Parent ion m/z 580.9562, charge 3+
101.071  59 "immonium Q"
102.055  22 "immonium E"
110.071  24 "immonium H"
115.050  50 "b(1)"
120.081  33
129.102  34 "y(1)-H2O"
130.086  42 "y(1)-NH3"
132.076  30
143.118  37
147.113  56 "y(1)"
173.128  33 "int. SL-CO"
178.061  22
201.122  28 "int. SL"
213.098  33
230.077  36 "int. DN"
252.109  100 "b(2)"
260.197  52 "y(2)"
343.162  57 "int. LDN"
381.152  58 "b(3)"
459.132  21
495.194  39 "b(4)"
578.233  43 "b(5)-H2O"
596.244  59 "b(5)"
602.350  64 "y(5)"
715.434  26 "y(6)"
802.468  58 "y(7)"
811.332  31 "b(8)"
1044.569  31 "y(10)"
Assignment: (cam)-GHENTTGGQSLDNLIK
P(correct): 85%
Modified residues: carbamidomethylation on the N-terminus; Chemical formula: C71H117N23O28; Calculated monoisotopic mass: 1739.8438 Da; Precursor error: +1.7 ppm; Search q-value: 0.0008; Observed mass: 1739.847 Da

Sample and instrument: The sample was sourced from Homo sapiens. Sample conditions: strain: Ishikawa; material: cells; treatment: anti-HA immunoprecipitation. Cleavage enzyme: trypsin. The measurements used LTQ Orbitrap Elite as the mass spectrometer and HCD for fragmentation.